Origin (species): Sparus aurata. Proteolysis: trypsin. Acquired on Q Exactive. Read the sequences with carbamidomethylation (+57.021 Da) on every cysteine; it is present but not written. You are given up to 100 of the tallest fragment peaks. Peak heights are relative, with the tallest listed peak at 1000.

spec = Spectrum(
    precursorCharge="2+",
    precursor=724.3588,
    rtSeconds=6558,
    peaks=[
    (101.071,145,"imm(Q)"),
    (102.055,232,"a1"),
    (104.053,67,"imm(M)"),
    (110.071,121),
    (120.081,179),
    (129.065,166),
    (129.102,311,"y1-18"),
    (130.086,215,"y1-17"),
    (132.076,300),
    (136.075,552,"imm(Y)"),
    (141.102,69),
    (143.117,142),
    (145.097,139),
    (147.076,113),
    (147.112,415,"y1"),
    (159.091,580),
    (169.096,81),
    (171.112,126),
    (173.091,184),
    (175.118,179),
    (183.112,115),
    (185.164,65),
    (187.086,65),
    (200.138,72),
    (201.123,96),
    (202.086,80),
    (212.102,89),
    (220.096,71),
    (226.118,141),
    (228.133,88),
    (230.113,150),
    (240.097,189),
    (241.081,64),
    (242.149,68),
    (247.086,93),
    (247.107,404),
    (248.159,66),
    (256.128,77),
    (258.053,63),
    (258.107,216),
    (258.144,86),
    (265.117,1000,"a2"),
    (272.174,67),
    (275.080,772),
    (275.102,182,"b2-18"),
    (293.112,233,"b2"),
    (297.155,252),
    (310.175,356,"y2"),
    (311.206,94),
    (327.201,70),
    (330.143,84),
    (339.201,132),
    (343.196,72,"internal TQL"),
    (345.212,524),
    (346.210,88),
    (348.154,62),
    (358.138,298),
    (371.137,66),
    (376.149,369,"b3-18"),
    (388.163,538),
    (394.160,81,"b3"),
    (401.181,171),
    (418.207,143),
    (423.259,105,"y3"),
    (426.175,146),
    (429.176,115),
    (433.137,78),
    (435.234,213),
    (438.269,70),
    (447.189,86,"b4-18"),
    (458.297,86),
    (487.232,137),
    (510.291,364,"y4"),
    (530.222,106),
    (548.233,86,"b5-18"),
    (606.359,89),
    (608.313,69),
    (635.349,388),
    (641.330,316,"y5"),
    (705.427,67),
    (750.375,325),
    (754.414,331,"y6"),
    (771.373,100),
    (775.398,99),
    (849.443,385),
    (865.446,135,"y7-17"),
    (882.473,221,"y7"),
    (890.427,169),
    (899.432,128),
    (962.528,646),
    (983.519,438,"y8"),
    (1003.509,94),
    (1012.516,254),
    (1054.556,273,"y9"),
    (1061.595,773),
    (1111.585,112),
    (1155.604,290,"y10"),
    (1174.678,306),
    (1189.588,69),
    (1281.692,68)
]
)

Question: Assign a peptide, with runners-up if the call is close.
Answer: EYTATQLMSLYK
Posterior probability: 0.99